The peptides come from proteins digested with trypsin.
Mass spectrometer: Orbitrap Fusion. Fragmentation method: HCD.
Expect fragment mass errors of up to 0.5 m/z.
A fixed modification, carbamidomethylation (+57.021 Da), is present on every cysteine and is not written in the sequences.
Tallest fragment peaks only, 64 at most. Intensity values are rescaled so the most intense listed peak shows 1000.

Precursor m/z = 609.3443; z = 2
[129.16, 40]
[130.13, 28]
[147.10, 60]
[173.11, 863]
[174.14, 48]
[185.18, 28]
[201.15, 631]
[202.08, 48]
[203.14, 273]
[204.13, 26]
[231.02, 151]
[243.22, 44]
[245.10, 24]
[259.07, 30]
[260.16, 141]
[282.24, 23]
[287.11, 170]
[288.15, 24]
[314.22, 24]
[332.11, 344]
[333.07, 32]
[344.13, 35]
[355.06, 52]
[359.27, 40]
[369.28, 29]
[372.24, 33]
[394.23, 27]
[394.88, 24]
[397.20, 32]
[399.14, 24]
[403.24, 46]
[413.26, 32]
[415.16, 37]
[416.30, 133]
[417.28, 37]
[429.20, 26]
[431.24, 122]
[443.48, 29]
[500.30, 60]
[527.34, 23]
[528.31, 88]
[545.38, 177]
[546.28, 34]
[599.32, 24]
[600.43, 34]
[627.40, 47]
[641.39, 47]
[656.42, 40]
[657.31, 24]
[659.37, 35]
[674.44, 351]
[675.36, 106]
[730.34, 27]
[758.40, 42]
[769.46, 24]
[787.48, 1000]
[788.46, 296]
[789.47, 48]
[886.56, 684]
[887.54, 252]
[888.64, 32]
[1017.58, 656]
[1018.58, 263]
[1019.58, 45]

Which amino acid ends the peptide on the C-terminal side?
Lysine, i.e. K.

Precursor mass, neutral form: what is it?
Neutral mass: 1216.674 Da; formula: (m/z − 1.00728) × 2.

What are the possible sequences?
#1 SLMVLEEGVLK	0.99

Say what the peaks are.
  147.10 y1 +K
  260.16 y2 +L
  359.27 y3 +V
  416.30 y4 +G
  545.38 y5 +E
  674.44 y6 +E
  787.48 y7 +L
  394.23 y7++
  886.56 y8 +V
  1017.58 y9 +M
  201.15 b2 +SL
  332.11 b3 +M
  431.24 b4 +V
  129.16 y1-H2O
  243.22 y2-NH3
  528.31 y5-NH3
  656.42 y6-H2O
  769.46 y7-H2O
  314.22 b3-H2O
  413.26 b4-H2O
  173.11 a2
  403.24 a4
  600.43 p-H2O++
  417.28 y4 M+1
  546.28 y5 M+1
  675.36 y6 M+1
  788.46 y7 M+1
  887.54 y8 M+1
  1018.58 y9 M+1

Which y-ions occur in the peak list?
y1, y2, y3, y4, y5, y6, y7, y8 and y9.

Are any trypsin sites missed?
Zero missed sites.

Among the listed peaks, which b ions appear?
b2, b3 and b4.